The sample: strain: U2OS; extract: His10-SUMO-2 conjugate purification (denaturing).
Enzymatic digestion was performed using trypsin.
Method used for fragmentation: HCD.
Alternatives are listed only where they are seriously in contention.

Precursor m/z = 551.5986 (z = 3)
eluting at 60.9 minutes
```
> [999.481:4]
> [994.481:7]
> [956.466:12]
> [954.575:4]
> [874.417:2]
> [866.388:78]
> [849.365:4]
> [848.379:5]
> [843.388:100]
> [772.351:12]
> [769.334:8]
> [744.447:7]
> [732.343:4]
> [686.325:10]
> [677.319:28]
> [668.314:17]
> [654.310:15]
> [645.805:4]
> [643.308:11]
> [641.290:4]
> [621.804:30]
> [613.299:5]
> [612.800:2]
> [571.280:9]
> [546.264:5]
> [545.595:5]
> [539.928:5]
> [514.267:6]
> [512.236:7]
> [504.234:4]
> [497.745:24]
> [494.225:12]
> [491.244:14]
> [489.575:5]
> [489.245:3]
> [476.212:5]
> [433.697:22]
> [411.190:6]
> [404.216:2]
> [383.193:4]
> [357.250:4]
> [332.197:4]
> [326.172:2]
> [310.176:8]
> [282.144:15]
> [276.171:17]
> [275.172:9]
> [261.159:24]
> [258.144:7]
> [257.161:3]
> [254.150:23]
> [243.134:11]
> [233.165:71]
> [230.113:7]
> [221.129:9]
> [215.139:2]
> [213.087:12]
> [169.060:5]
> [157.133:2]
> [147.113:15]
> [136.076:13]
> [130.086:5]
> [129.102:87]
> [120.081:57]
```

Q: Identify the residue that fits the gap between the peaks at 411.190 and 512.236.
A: Observed 101.046, residue mass 101.048, matched to threonine (T).

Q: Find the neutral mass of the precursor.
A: 1651.774 Da, calculated as (m/z − 1.00728) × 3.

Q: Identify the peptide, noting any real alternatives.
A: [-17.0265]-QGLETFKPDYSEQK (confidence 0.99)

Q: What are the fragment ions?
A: y1 at 147.113; y2 at 275.172; y3 at 404.216; y4 at 491.244; y5 at 654.310; y6 at 769.334; y7 at 866.388; y7++ at 433.697; y8 at 994.481; y8++ at 497.745; y9++ at 571.280; y10++ at 621.804; y11++ at 686.325; b2 at 169.060; b3 at 282.144; b4 at 411.190; b5 at 512.236; b9 at 999.481; y1-H2O at 129.102; y1-NH3 at 130.086; y2-H2O at 257.161; y2-NH3 at 258.144; y7-H2O at 848.379; y7-NH3 at 849.365; y10-H2O++ at 612.800; y11-H2O++ at 677.319; b5-H2O at 494.225; b6-H2O at 641.290; a3 at 254.150; a4 at 383.193; p-H2O+++ at 545.595; internal-PD at 213.087; internal-LE-CO at 215.139; internal-LE at 243.134; internal-FK at 276.171; F immonium at 120.081; Y immonium at 136.076

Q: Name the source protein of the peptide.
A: FMR1-interacting protein NUFIP2 (NUFIP2, Q7Z417), residues 256 to 269.

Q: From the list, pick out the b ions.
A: b2, b3, b4, b5 and b9.

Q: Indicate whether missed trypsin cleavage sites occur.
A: The peptide contains none.